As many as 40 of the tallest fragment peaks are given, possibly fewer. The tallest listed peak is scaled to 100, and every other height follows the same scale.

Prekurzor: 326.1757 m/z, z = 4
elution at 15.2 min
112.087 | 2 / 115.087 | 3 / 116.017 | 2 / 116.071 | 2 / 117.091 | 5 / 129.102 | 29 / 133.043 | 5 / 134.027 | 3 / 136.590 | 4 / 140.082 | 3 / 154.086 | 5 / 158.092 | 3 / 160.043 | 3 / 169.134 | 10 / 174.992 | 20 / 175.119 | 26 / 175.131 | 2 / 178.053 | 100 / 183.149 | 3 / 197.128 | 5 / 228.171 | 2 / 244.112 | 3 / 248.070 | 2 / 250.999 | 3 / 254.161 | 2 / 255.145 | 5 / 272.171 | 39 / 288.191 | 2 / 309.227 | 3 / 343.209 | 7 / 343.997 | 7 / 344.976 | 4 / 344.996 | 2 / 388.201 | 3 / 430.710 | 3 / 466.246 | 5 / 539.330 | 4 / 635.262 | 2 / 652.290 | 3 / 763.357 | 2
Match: KVC[Carbamidomethyl]SC[Carbamidomethyl]KPVAPR (0.99)
Mods: carbamidomethylation on C3 and carbamidomethylation on C5
Formula: C54H96N18O15S2
Calculated monoisotopic mass: 1300.6744 Da
Cleavages seen: 8 of 10
Annotation: 175.119 y1, 272.171 y2, 136.590 y2(2+), 343.209 y3, 539.330 y5, 228.171 b2, 388.201 b3, 635.262 b5, 763.357 b6, 430.710 b7(2+), 158.092 y1-17, 254.161 y2-18, 255.145 y2-17, 112.087 Imm-R-17, 133.043 Imm-C(cam)

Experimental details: Sample from Macrostomum lignano. Sample conditions: strain: DV1; material: adhesive footprints. Enzymatic digestion was performed using trypsin. For these measurements the instrument was Q Exactive and fragmentation was done by HCD.